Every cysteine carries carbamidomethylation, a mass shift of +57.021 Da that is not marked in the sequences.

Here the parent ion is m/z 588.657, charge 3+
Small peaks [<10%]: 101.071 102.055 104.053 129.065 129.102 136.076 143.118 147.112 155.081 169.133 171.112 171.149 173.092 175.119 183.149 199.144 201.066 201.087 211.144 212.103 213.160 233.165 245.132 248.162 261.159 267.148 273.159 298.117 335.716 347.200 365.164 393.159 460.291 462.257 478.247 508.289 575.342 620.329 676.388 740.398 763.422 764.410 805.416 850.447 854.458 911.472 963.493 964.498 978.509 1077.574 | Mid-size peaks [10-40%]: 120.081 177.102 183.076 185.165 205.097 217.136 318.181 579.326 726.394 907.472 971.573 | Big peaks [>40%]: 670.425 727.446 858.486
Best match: VVVAEQNLGQFAGYLR
Reliability: 90%
Modified residues: none | Matched intensity: 16% | Precursor neutral mass: 1762.949 Da | Stretches of unproven order: V3-N7, G13-L15
Fragment annotation: 120.08 imm(F); 579.33 y5; 726.39 y6; 911.47 y8; 171.15 a2; 508.29 y4; 199.14 b2; 175.12 y1; 101.07 imm(Q); 854.46 y7; 740.40 b7; 102.06 imm(E); 136.08 imm(Y)
Likely co-fragmented peptide: GFIMGPILATR (2+), giving 205.10 b2; 318.18 b3; 460.29 y4; 670.43 y6; 727.45 y7; 858.49 y8; 971.57 y9

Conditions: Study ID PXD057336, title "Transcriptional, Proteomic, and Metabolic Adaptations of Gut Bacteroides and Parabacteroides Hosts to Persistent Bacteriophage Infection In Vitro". Proteolytic enzyme: trypsin. The instrument in this experiment was Orbitrap Exploris 480; ions were fragmented by HCD.